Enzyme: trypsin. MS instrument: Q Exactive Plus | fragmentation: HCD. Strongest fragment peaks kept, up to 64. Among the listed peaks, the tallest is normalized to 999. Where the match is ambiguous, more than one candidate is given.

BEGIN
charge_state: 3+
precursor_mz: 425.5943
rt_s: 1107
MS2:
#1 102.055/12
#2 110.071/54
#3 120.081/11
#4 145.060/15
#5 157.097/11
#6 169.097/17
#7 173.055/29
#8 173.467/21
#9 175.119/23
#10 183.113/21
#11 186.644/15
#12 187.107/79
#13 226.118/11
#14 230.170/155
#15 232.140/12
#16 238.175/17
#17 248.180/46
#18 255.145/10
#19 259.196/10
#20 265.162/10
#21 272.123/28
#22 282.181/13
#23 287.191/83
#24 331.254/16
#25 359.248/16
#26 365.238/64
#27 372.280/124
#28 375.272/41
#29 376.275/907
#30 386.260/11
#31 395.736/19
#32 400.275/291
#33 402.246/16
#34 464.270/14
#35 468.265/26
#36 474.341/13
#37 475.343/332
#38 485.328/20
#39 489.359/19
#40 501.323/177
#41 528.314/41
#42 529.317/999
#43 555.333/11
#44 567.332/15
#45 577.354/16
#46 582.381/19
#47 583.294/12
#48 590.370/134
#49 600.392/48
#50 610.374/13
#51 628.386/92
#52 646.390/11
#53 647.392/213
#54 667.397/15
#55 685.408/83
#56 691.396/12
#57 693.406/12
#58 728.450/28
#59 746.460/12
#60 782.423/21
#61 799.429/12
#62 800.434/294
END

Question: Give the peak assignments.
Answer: 376.275 is y1 +K(tmt), 475.343 is y2 +V, 238.175 is y2²⁺, 590.370 is y3 +D, 647.392 is y4 +G, 746.460 is y5 +V, 287.191 is b1 +(tmt)-G, 400.275 is b2 +I, 529.317 is b3 +E, 628.386 is b4 +V, 685.408 is b5 +G, 800.434 is b6 +D, 359.248 is y1-NH3, 728.450 is y5-H2O, 610.374 is b4-H2O, 667.397 is b5-H2O, 782.423 is b6-H2O, 259.196 is a1, 372.280 is a2, 501.323 is a3, 600.392 is a4, 145.060 is internal GD-CO, 157.097 is internal VG, 173.055 is internal GD, 272.123 is internal VGD, 102.055 is imm. E, 230.170 is whole tag

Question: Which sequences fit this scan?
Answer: (tmt)-GIEVGDVK(tmt) (very strong, 99%)

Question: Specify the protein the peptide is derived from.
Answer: Dihydrolipoamide dehydrogenase (CTHT_0048590, G0SB20, Chaetomium thermophilum), residues 107 to 114.

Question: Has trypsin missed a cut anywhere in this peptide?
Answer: Count: 0.

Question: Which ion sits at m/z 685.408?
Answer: It is b5 at m/z 685.408: the first 5 residues (GIEVG), charge 1+.

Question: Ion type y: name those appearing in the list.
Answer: y1, y2, y3, y4 and y5.